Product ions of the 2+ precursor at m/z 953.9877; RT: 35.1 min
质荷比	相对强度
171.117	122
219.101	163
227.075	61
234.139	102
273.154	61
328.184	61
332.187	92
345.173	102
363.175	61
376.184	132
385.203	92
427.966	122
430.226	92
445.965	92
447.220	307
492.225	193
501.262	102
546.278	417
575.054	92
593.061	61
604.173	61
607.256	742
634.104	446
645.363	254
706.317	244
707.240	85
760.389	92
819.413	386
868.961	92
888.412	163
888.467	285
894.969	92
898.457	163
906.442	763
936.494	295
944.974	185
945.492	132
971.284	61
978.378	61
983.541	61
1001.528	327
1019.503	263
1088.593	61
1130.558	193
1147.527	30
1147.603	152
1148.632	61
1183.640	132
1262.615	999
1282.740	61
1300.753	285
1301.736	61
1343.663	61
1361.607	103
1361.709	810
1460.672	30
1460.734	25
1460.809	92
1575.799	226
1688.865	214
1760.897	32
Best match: AFLDVVDQLSLVDEESK
Match confidence: 0.99
Elemental formula: C84H135N19O31 | Backbone bonds with an ion: 10 of 16 | Neutral mass: 1905.961 Da | Stretches of unproven order: A1-F2, Q8-L9, E14-K17
What each peak is: 1262.615: y11; 906.442: y8; 607.256: y5; 819.413: y7; 1001.528: b9; 447.220: b4; 645.363: b6; 706.317: y6; 1575.799: y14; 1688.865: y15; 492.225: y4; 1130.558: y10-NH3; 944.974: parent-H2O(2+); 1147.603: y10; 376.184: int(FLD); 1183.640: b11-H2O; 345.173: y3-H2O; 501.262: y9-H2O(2+); 760.389: b7; 1343.663: y12-H2O; 1460.734: y13

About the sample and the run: The sample under study is from Arabidopsis thaliana. The sample: material: seedlings, GFP immunoprecipitate; extract: anti-GFP co-immunoprecipitation. Proteolysis: trypsin. The instrument used was TripleTOF 5600.